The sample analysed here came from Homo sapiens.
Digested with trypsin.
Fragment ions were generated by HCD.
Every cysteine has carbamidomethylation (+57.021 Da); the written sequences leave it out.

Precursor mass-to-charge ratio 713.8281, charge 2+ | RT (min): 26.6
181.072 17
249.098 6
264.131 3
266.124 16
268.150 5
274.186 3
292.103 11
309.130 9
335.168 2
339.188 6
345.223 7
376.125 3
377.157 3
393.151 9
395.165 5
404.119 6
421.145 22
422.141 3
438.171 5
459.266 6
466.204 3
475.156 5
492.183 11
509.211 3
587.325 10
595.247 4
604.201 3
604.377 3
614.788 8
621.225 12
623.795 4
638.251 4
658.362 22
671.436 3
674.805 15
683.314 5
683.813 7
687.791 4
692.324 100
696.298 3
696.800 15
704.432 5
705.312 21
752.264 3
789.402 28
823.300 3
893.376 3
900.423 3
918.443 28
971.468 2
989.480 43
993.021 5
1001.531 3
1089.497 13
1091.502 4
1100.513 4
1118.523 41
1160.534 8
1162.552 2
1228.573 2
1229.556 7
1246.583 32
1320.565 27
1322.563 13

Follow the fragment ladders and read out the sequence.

The neutral mass calculated from the precursor m/z 713.8281 and charge 2+ is 1425.642 Da.

Reading the y ions from the C-terminus, with water plus a proton (19.018) as the start:
y2 274.186: +255.168 = a gap that fits R + V (order open)
y3 345.223: +71.037 = A
y4 459.266: +114.043 = N
y5 587.325: +128.059 = Q
y6 658.362: +71.037 = A
y7 789.402: +131.040 = M
y8 918.443: +129.041 = E
y9 989.480: +71.037 = A
y10 1118.523: +129.043 = E
y11 1246.583: +128.060 = Q
From the last y ion to the whole peptide (MH+): 180.07 = H with the terminal +43.01

The b-ion series, read from the N-terminus, with a start of 1.007 (one proton):
b1 181.072: +180.065 = H with the terminal +43.01
b2 309.130: +128.058 = Q
b3 438.171: +129.041 = E
b4 509.211: +71.040 = A
b5 638.251: +129.040 = E

Sequence with mass gaps: (carb)-HQEAEMAQNA(255.168 Da).

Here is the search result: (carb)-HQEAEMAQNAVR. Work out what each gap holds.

255.168 Da is VR, whose residues add up to 255.170.
Peptide mass: 1425.642 Da (calculated).

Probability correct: 0.99
Fragment ions:
- b1, 181.072
- y2, 274.186
- b2-NH3, 292.103
- b2, 309.130
- y3, 345.223
- b3-NH3, 421.145
- b3, 438.171
- y4, 459.266
- b4-NH3, 492.183
- b4, 509.211
- y5, 587.325
- y11-H2O++, 614.788
- b5-NH3, 621.225
- y11++, 623.795
- b5, 638.251
- y6, 658.362
- precursor-NH3++, 705.312
- b6-NH3, 752.264
- y7, 789.402
- b7-NH3, 823.300
- y8, 918.443
- y9-H2O, 971.468
- y9, 989.480
- y10-H2O, 1100.513
- y10, 1118.523
- y11-H2O, 1228.573
- y11-NH3, 1229.556
- y11, 1246.583